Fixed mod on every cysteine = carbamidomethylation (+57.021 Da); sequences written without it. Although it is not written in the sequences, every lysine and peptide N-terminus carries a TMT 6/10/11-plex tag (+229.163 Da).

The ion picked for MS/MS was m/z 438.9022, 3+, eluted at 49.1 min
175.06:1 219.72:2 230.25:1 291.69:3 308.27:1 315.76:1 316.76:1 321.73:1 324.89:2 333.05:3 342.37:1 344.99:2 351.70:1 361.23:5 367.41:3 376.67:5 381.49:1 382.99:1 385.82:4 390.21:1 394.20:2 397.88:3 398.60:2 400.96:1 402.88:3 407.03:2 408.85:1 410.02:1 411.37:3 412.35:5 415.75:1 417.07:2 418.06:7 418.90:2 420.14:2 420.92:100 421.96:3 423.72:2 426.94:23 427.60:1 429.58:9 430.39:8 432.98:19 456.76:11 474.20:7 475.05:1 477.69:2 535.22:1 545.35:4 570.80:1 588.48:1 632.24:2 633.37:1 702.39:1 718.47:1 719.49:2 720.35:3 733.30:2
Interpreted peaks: 361.23 [y3 +ADR] | 474.20 [y4 +L] | 545.35 [y5 +A] | 632.24 [y6 +S] | 367.41 [y7^2 +T] | 291.69 [b4^2] | 385.82 [b6^2 +TS] | 420.92 [b7^2 +A] | 432.98 [parent-H2O^3] | 475.05 [y4 13C] | 633.37 [y6 13C]
Candidate sequences:
1. AHGSTSALADR	very high, 99%
PTMs: only the fixed ones
Formula: C51[13C]4H92N17[15N]O19
Calculated monoisotopic mass: 1313.6891 Da
Mass error: -3.3 ppm
Share of listed intensity explained: 52%
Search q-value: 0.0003
Specificity: one end was not made by the enzyme

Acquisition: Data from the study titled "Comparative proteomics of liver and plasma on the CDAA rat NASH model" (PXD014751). The sample derives from Rattus norvegicus. Conditions of this sample: strain: Han Wistar (RjHan:WI); time: 12 weeks on diet; diet: CDAA and CSAA animals mixed in one TMT plex. Digested with trypsin. How were the spectra acquired? On Orbitrap Fusion Lumos, using CID. Fragment masses are of low resolution, good to about 0.5 m/z.